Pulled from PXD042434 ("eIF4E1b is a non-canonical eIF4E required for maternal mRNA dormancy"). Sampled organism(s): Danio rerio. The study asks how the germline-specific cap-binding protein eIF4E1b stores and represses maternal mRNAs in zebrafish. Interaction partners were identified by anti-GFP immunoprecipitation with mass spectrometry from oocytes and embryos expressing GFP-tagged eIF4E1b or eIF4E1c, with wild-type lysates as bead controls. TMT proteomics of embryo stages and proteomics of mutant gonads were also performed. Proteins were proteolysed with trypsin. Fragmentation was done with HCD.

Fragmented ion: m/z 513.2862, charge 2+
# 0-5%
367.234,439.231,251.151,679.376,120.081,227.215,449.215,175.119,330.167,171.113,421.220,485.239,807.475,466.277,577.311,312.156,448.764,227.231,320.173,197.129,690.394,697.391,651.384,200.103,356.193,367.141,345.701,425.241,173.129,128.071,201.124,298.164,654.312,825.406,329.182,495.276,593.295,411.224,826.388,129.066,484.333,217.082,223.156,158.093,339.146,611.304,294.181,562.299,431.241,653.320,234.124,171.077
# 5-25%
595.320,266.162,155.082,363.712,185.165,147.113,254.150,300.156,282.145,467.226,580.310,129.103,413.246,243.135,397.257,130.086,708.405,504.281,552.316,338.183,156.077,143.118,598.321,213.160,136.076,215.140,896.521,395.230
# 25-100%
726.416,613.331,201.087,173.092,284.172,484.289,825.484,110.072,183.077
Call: EAVLESLHK - 99%
Modified residues: none | Error: +2.5 ppm | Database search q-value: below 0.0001 | From protein: Actin-related protein 2/3 complex subunit (arpc1b, Q7T372) | Position in protein: 315-323 | Organism: Danio rerio | Measured neutral mass: 1024.558 Da | Residues the ladder does not order: none
Fragment matches: 110.072: imm H, 129.103: y1-H2O, 130.086: y1-NH3, 143.118: int(AV-CO), 147.113: y1, 171.113: int(AV), 173.092: a2, 173.129: int(SL-CO), 183.077: b2-H2O, 185.165: int(VL-CO), 201.087: b2, 201.124: int(SL), 213.160: int(VL), 215.140: int(LE-CO), 217.082: int(ES), 223.156: int(LH-CO), 243.135: int(LE), 251.151: int(LH), 266.162: y2-H2O, 282.145: b3-H2O, 284.172: y2, 298.164: y5-H2O²⁺, 300.156: b3, 312.156: int(LES-H2O), 320.173: int(SLH-H2O), 330.167: int(LES), 338.183: int(SLH), 363.712: y6²⁺, 395.230: b4-H2O, 397.257: y3, 448.764: y8²⁺, 466.277: y4-H2O, 467.226: int(ESLH), 484.289: y4, 504.281: p-H2O²⁺, 595.320: y5-H2O, 611.304: b6-H2O, 613.331: y5, 708.405: y6-H2O, 726.416: y6, 807.475: y7-H2O, 825.484: y7, 896.521: y8